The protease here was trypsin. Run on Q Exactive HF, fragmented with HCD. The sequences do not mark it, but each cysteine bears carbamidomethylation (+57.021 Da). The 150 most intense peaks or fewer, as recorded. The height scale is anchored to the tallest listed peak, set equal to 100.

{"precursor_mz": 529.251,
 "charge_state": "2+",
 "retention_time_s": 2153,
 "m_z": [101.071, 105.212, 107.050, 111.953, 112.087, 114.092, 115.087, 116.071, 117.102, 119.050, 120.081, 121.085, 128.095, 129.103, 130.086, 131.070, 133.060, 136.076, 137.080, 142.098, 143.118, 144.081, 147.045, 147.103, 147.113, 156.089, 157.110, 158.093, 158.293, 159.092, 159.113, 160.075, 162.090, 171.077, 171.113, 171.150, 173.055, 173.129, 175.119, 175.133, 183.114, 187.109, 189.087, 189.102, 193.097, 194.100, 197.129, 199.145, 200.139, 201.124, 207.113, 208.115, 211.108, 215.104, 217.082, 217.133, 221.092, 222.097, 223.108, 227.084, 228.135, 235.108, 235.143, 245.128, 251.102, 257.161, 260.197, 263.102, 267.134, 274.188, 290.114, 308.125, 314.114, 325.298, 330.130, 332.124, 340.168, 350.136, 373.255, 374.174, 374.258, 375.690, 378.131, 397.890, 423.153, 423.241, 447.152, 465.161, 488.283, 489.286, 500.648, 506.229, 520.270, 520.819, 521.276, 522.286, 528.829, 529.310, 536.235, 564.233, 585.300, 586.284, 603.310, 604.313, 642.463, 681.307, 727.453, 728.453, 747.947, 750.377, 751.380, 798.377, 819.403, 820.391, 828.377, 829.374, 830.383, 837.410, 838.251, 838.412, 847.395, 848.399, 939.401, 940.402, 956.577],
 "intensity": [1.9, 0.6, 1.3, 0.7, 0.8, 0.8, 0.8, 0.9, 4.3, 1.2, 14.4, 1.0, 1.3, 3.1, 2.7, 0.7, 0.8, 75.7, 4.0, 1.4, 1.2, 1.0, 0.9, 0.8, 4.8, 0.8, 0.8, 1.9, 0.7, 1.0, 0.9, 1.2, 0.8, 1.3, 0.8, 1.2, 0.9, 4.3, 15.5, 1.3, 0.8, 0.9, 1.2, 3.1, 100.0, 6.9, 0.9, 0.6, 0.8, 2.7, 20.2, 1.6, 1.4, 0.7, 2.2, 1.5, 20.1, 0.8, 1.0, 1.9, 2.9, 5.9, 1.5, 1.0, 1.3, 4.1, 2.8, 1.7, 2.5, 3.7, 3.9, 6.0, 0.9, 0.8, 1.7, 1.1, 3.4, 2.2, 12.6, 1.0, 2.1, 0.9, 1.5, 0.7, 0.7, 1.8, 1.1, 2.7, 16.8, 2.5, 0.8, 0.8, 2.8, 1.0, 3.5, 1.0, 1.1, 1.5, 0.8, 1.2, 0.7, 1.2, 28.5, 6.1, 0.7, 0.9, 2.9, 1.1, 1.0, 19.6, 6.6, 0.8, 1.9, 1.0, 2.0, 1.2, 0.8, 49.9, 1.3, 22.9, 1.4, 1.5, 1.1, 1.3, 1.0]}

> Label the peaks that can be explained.
imm. R-NH3: 112.087
imm. F: 120.081
imm. F isotope: 121.085
imm. Y: 136.076
imm. Y isotope: 137.080
y1-H2O: 157.110
y1-NH3: 158.093
internal VV-CO: 171.150
y1: 175.119
internal DV-CO: 187.109
a2: 193.097
a2 isotope: 194.100
internal VV: 199.145
internal SF-CO: 207.113
internal SF-CO isotope: 208.115
internal DV: 215.104
b2: 221.092
b2 isotope: 222.097
internal YS-CO: 223.108
internal SF: 235.108
internal YS: 251.102
y2-NH3: 257.161
internal FD: 263.102
y2: 274.188
b3-H2O: 290.114
b3: 308.125
internal DDV: 330.130
internal SFD-H2O: 332.124
internal SFD: 350.136
y3: 373.255
y3 isotope: 374.258
y6++: 375.690
internal FDD: 378.131
internal SFDD: 465.161
y4: 488.283
y4 isotope: 489.286
y5-H2O: 585.300
y5-NH3: 586.284
y5: 603.310
y5 isotope: 604.313
y6: 750.377
y6 isotope: 751.380
y7-H2O: 819.403
y7-NH3: 820.391
y7: 837.410
y7 isotope: 838.412

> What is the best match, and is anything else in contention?
GYSFDDVVR
Certainty: 99%

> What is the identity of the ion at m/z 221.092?
Peak at m/z 221.092, assigned b2: the first 2 residues (GY), charge 1+.

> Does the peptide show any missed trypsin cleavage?
None present.

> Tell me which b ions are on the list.
b2 and b3.

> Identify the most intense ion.
m/z 193.097, ion a2, the first 2 residues (GY), charge 1+, minus CO.